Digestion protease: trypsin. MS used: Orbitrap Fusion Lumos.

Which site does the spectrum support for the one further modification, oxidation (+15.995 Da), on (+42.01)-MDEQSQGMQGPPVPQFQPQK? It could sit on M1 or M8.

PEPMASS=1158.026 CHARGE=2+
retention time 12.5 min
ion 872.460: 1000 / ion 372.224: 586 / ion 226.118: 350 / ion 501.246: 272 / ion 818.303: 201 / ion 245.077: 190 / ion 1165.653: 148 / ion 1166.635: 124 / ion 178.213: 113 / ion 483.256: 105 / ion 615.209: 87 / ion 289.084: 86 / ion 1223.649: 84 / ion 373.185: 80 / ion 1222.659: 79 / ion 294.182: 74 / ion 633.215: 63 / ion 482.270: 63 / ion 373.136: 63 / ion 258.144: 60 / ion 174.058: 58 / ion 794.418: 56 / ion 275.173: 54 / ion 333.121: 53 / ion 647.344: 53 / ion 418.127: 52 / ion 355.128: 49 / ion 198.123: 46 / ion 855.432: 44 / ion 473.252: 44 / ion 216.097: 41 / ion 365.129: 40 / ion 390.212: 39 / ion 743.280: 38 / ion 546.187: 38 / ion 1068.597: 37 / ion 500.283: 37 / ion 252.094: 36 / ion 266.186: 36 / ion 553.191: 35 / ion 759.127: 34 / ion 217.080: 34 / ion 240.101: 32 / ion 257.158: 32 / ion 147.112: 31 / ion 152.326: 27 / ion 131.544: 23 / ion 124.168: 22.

M8 is the site: (+42.01)-MDEQSQGM(+15.99)QGPPVPQFQPQK. M8, not M1, is consistent with b2+ at 289.084, b5+ at 633.215 and b7+ at 818.303.

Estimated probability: 99%
Peaks accounted for: 147.11 (y1+) | 174.06 (b1+) | 198.12 (internal PQ-CO) | 216.10 (internal QS) | 217.08 (internal DE-CO) | 226.12 (internal PQ) | 245.08 (internal DE) | 258.14 (y2-NH3+) | 275.17 (y2+) | 289.08 (b2+) | 294.18 (internal PPV) | 333.12 (internal QGM(+15.99)) | 372.22 (y3+) | 373.14 (internal DEQ) | 373.19 (internal PQF) | 418.13 (b3+) | 482.27 (y4-H2O+) | 483.26 (y4-NH3+) | 500.28 (y4+) | 501.25 (internal PQFQ) | 546.19 (b4+) | 615.21 (b5-H2O+) | 633.22 (b5+) | 647.34 (y5+) | 743.28 (b6-H2O+) | 818.30 (b7+) | 855.43 (y7-NH3+) | 872.46 (y7+) | 1068.60 (y9+) | 1165.65 (y10+) | 1222.66 (y11+)